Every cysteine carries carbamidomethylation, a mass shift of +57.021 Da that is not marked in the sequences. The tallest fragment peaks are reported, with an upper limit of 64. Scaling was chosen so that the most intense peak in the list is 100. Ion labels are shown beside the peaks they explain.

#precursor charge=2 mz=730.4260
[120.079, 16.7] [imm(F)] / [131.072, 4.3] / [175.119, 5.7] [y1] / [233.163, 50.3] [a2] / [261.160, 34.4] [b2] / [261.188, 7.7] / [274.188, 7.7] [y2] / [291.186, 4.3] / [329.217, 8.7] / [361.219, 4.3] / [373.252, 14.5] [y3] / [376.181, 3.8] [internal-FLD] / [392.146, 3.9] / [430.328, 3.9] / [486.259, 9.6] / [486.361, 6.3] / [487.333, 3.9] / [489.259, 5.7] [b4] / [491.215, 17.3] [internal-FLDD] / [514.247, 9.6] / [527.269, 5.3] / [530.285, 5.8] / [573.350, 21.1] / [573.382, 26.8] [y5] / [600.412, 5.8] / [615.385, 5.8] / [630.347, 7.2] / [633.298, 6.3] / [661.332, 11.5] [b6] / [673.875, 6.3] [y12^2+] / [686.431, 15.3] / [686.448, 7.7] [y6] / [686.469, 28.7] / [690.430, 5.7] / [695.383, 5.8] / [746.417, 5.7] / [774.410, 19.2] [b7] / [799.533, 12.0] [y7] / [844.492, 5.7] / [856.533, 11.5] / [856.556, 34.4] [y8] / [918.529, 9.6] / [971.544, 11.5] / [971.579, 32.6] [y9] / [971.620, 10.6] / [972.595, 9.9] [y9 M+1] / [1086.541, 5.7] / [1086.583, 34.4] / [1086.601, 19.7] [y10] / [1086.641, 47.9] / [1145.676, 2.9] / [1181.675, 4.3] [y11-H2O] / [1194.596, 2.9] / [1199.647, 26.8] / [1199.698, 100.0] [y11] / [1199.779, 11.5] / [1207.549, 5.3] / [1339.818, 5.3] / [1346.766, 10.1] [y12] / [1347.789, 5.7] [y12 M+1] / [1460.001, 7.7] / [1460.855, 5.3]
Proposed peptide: IFLDDGLLSLVVR (0.99)
PTMs: none; Bonds covered: 11 of 12; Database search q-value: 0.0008; Protein match: Pyruvate kinase (T265_15233, A0A074Z5Q7); Residues: 177-189; Measured neutral mass: 1458.837 Da; Order not fixed by the main ion series: S9-L10

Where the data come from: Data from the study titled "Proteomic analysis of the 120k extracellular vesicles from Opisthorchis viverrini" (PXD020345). The sample is from Opisthorchis viverrini. Sample conditions: material: 120k extracellular vesicles from adult worm excretory/secretory products; medium: RPMI 1640 with 1% glucose; extract: intravesicular cargo proteins (sonication release); fraction: gel slice 5. Proteins were subjected to digestion with trypsin. Acquired on TripleTOF 6600.